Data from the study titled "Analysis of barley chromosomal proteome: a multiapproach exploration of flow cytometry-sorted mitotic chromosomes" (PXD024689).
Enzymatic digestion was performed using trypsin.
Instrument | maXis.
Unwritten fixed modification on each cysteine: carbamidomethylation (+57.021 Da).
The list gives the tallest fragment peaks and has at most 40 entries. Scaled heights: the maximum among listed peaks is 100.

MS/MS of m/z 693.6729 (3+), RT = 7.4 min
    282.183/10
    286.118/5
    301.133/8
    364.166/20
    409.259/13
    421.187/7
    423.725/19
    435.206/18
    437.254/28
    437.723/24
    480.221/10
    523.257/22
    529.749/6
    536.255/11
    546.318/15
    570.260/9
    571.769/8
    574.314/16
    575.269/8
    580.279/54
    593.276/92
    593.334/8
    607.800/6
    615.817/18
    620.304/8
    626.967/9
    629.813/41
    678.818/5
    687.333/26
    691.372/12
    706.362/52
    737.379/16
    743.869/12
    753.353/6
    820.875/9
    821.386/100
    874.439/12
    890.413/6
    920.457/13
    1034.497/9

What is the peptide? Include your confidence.
- VTVHHYHGNNVDLGTACGK - high

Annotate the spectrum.
b3-H2O (282.18), internal GNN (286.12), internal HY (301.13), y3 (364.17), a4 (409.26), y4 (435.21), b4 (437.25), b7++ (437.72), b9++ (523.26), y5 (536.26), a5 (546.32), b10-NH3++ (571.77), b5 (574.31), y6-H2O (575.27), b10++ (580.28), y6 (593.28), y17+++ (626.97), b11++ (629.81), b12-NH3++ (678.82), b12++ (687.33), y7 (706.36), b6 (737.38), b13++ (743.87), y14++ (753.35), y8 (821.39), b7 (874.44), y16++ (890.41), y9 (920.46), y10 (1034.50)